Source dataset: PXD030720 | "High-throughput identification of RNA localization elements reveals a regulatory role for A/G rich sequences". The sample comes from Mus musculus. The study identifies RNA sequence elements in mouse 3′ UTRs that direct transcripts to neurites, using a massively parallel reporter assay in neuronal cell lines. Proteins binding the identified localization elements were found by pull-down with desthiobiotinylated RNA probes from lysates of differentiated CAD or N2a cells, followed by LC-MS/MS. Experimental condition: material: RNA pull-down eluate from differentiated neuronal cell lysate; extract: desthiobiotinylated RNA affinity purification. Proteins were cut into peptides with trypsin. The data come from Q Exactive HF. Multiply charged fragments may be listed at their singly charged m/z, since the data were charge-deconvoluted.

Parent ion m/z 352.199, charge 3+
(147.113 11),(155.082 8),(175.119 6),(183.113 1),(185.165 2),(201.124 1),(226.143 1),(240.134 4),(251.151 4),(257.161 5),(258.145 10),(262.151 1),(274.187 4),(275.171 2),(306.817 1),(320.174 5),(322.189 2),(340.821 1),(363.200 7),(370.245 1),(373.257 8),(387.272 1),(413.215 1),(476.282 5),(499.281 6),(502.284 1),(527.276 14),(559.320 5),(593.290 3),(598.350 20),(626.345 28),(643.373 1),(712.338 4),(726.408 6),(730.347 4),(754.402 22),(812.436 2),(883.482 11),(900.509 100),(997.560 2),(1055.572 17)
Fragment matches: y1 at 175.119 | y2 at 262.151 | y8 at 900.509 | y9 at 997.560 | y9++ at 499.281 | b2 at 155.082 | b6 at 559.320 | y8-NH3 at 883.482
Matches:
* GPPLPPPHSR	favoured, 75%
Measured neutral mass: 1053.575 Da